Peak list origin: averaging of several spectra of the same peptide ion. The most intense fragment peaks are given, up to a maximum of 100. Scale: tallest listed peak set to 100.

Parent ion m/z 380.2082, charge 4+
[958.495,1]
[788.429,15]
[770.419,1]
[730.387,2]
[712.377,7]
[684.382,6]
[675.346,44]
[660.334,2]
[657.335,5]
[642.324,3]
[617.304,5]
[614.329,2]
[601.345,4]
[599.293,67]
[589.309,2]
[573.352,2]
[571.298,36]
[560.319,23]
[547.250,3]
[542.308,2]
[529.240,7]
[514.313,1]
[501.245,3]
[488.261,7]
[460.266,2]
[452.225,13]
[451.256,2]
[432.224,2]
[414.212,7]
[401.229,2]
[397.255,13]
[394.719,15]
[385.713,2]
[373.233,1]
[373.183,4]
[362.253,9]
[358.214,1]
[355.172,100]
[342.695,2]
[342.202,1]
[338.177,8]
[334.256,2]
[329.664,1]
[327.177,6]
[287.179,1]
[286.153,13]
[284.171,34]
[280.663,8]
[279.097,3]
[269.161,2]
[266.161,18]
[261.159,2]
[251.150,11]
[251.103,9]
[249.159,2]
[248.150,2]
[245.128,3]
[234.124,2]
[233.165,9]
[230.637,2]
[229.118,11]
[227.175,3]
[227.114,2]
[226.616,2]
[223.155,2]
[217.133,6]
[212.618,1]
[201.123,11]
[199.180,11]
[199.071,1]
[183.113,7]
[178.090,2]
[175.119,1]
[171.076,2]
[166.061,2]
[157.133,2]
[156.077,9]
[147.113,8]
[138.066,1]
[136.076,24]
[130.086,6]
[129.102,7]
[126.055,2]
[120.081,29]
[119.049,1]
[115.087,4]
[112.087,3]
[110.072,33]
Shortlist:
  ESRPFILDYLHK (0.99)
Elemental formula: C71H108N18O19; Monoisotopic mass: 1516.8038 Da; Explained intensity: 81%; Backbone bonds with an ion: 8 of 11; Organism: Escherichia coli
Peak identities: immonium H 110.072, immonium R-NH3 112.087, immonium F 120.081, y1-H2O 129.102, y1-NH3 130.086, immonium Y 136.076, y1 147.113, b3-H2O++ 178.090, b2-H2O 199.071, int(IL-CO) 199.180, int(LD-CO) 201.123, int(PF-CO) 217.133, int(LH-CO) 223.155, b4-H2O++ 226.616, int(IL) 227.175, int(LD) 229.118, int(FI-CO) 233.165, int(PF) 245.128, int(DY-CO) 251.103, int(LH) 251.150, int(FI) 261.159, y2-H2O 266.161, int(DY) 279.097, y4++ 280.663, y2 284.171, y5-NH3++ 329.664, y5++ 338.177, int(ILD) 342.202, b3-H2O 355.172, int(PFI) 358.214, b3 373.183, y6-H2O++ 385.713, y6++ 394.719, y3 397.255, int(RPF) 401.229, int(YLH) 414.212, y7++ 451.256, b4-H2O 452.225, int(SRPF) 488.261, int(RPFI) 514.313, int(DYLH) 529.240, y4-H2O 542.308, y4 560.319, a5 589.309, b5-H2O 599.293, b5 617.304, y5-H2O 657.335, y5 675.346, b6-H2O 712.377, b6 730.387, y6-H2O 770.419, y6 788.429, b8 958.495

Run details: The material is from Escherichia coli. Fragmentation was carried out by HCD.